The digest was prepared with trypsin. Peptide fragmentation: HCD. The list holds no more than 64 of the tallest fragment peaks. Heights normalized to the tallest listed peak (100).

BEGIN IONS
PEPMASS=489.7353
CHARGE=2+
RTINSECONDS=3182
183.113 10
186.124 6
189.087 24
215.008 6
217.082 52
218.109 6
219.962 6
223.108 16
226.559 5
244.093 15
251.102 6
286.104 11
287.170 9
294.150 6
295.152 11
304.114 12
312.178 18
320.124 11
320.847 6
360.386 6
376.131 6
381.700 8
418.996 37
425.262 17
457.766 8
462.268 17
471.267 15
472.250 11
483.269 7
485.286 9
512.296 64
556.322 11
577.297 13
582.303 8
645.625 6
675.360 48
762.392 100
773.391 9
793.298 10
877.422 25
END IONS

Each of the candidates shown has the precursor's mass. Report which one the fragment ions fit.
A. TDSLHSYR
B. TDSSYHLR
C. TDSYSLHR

C. Per candidate, the matched b and y ions number 6 for A, 7 for B and 9 for C.

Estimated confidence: 99%
Ion assignments: 312.178 -> y2+; 425.262 -> y3+; 512.296 -> y4+; 675.360 -> y5+; 762.392 -> y6+; 381.700 -> y6++; 877.422 -> y7+; 217.082 -> b2+; 304.114 -> b3+; 295.152 -> y2-NH3+; 286.104 -> b3-H2O+; 189.087 -> a2+; 223.108 -> internal SY-CO; 251.102 -> internal SY